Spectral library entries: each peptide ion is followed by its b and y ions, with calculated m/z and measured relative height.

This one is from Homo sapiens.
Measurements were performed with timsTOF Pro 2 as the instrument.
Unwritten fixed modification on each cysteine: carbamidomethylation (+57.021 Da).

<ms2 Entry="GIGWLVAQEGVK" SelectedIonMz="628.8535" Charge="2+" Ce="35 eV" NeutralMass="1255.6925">
<masses>414.214 432.245 527.298 560.304 631.341 697.403 730.409 843.493 1029.573 1086.594</masses>
<heights>71 92 71 52 100 60 94 78 72 89</heights>
<assignment>"b4" "y4" "b5" "y5" "y6" "b7" "y7" "y8" "y9" "y10"</assignment>
</ms2>

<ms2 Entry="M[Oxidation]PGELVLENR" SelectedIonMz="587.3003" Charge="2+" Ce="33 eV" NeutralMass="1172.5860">
<masses>289.162 418.204 431.159 531.289 544.244 630.357 643.312 743.441 756.396 872.484 929.505 1026.558</masses>
<heights>57 43 73 53 13 100 49 57 60 65 76 56</heights>
<assignment>"y2" "y3" "b4" "y4" "b5" "y5" "b6" "y6" "b7" "y7" "y8" "y9"</assignment>
</ms2>

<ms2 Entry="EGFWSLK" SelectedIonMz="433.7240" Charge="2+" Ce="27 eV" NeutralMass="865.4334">
<masses>260.197 347.229 533.308 680.377 737.398</masses>
<heights>24 100 65 30 13</heights>
<assignment>"y2" "y3" "y4" "y5" "y6"</assignment>
</ms2>

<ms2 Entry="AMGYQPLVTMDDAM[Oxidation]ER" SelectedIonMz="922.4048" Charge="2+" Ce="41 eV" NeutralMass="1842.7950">
<masses>260.106 423.170 551.228 637.261 648.281 752.288 761.365 860.433 883.328 984.376 1207.549 1293.581</masses>
<heights>49 41 100 17 28 35 20 33 32 30 28 19</heights>
<assignment>"b3" "b4" "b5" "y5" "b6" "y6" "b7" "b8" "y7" "y8" "b11" "y11"</assignment>
</ms2>

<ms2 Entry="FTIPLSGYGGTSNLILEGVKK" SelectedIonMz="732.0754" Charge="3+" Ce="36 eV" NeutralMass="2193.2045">
<masses>249.123 275.208 362.207 431.298 459.260 560.340 673.424 768.425 786.508 811.941 917.009 973.552 1024.075 1100.667 1258.737 1315.758</masses>
<heights>47 37 52 34 37 46 47 24 37 41 100 38 34 3 20 3</heights>
<assignment>"b2" "y2" "b3" "y4" "b4" "y5" "y6" "y15(2+)" "y7" "y16(2+)" "y18(2+)" "y19(2+)" "y20(2+)" "y10" "y12" "y13"</assignment>
</ms2>

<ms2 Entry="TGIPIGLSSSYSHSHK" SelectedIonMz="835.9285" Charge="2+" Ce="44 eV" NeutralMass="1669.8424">
<masses>272.160 482.297 539.319 595.295 652.403 758.358 845.390 932.422 1019.454 1132.538 1189.560</masses>
<heights>85 75 100 41 59 42 71 44 68 36 58</heights>
<assignment>"b3" "b5" "b6" "y5" "b7" "y6" "y7" "y8" "y9" "y10" "y11"</assignment>
</ms2>

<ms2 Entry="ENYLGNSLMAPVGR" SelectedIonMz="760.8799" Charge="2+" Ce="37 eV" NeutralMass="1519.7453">
<masses>244.093 407.156 428.262 499.299 520.240 577.262 630.339 691.305 743.423 830.455 891.421 944.498 1001.520 1093.498 1114.604 1277.667</masses>
<heights>32 57 78 100 32 46 49 28 55 39 48 52 68 38 21 30</heights>
<assignment>"b2" "b3" "y4" "y5" "b4" "b5" "y6" "b6" "y7" "y8" "b8" "y9" "y10" "b10" "y11" "y12"</assignment>
</ms2>

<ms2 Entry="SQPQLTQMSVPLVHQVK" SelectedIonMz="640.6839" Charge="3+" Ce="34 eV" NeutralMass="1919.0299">
<masses>410.756 441.209 511.299 569.326 610.367 655.341 683.879 723.451 820.504 852.977 887.469 919.572 1001.472 1006.604</masses>
<heights>60 37 40 33 41 46 77 38 67 100 24 21 43 43</heights>
<assignment>"y7(2+)" "b4" "y4" "y10(2+)" "y5" "b6" "y12(2+)" "y6" "y7" "y15(2+)" "b16(2+)" "y8" "b9" "y9"</assignment>
</ms2>

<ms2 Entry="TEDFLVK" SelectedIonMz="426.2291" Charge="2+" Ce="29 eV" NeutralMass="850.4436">
<masses>346.124 359.265 506.334 606.277 621.361 750.403</masses>
<heights>66 76 59 75 85 100</heights>
<assignment>"b3" "y3" "y4" "b5" "y5" "y6"</assignment>
</ms2>

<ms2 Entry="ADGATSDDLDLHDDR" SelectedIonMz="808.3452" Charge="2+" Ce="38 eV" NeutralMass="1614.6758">
<masses>244.093 290.146 315.130 405.173 416.178 542.232 618.237 655.316 770.343 883.427 961.375 998.454 1074.459 1200.513 1211.517 1301.560 1429.619</masses>
<heights>100 89 89 37 73 90 17 50 60 24 33 99 31 62 58 77 76</heights>
<assignment>"b3" "y2" "b4" "y3" "b5" "y4" "b7" "y5" "y6" "y7" "b10" "y8" "b11" "y10" "b12" "y11" "y13"</assignment>
</ms2>

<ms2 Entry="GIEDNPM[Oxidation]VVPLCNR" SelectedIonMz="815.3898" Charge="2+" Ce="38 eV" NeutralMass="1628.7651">
<masses>449.193 659.329 758.398 857.466 872.382 971.450 1101.554</masses>
<heights>60 100 56 66 36 71 90</heights>
<assignment>"y3" "y5" "y6" "y7" "b8" "b9" "y9"</assignment>
</ms2>